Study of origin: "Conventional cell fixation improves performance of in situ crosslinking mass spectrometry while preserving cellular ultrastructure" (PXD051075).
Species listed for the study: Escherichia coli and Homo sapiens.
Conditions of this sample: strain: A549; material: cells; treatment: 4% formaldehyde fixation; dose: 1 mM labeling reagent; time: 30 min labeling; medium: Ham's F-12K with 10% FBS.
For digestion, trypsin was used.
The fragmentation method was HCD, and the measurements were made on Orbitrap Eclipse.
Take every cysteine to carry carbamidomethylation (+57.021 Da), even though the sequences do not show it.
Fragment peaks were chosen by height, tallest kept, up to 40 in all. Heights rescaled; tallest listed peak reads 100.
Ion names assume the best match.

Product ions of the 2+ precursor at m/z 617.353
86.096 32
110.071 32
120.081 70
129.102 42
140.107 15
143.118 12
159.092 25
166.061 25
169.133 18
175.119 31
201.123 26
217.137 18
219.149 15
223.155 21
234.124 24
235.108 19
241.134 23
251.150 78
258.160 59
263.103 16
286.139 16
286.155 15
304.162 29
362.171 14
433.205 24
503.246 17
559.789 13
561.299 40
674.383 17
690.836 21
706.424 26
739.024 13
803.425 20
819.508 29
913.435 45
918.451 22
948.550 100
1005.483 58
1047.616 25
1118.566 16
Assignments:
* 175.119 = y1 +R
* 706.424 = y5
* 819.508 = y6 +L
* 948.550 = y7 +E
* 1047.616 = y8 +V
* 286.155 = b2 +WV
* 258.160 = a2
* 86.096 = Imm-L/I
* 159.092 = Imm-W
Match: WVELAK[+56.0262]LYR
Chance of being right: 75%